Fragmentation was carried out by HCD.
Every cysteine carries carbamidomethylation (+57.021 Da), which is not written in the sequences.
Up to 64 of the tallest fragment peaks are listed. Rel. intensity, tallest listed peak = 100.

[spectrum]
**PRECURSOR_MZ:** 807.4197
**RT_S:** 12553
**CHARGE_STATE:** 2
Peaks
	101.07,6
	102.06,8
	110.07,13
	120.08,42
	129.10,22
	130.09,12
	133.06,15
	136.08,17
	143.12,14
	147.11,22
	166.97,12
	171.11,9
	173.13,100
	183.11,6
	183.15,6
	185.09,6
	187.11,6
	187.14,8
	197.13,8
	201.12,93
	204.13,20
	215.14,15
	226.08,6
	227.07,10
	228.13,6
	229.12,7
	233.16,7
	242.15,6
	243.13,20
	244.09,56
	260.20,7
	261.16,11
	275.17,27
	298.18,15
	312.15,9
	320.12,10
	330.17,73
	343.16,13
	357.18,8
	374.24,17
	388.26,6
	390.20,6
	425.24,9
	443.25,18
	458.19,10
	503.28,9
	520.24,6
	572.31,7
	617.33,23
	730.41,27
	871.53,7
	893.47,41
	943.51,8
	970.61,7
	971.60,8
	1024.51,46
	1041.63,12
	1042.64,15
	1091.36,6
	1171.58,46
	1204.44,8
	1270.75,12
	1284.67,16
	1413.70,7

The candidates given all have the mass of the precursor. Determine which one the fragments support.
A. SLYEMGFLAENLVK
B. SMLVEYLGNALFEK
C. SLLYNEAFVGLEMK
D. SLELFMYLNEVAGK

Answer: D

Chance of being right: 99%
Annotation:
- 102.06: imm. E
- 120.08: imm. F
- 129.10: y1-H2O+
- 130.09: y1-NH3+
- 136.08: imm. Y
- 143.12: int. VA-CO
- 147.11: y1+
- 171.11: int. VA
- 173.13: a2+
- 183.11: b2-H2O+
- 187.11: y2-NH3+
- 201.12: b2+
- 204.13: y2+
- 215.14: int. LE-CO
- 226.08: int. NE-H2O
- 228.13: int. LN
- 229.12: int. EV
- 233.16: int. LF-CO
- 243.13: int. LE
- 244.09: int. NE
- 261.16: int. LF
- 275.17: y3+
- 312.15: b3-H2O+
- 330.17: b3+
- 343.16: int. NEV
- 357.18: int. LNE
- 374.24: y4+
- 390.20: int. ELF
- 425.24: b4-H2O+
- 443.25: b4+
- 503.28: y5+
- 520.24: int. YLNE
- 617.33: y6+
- 730.41: y7+
- 893.47: y8+
- 1024.51: y9+
- 1171.58: y10+
- 1284.67: y11+
- 1413.70: y12+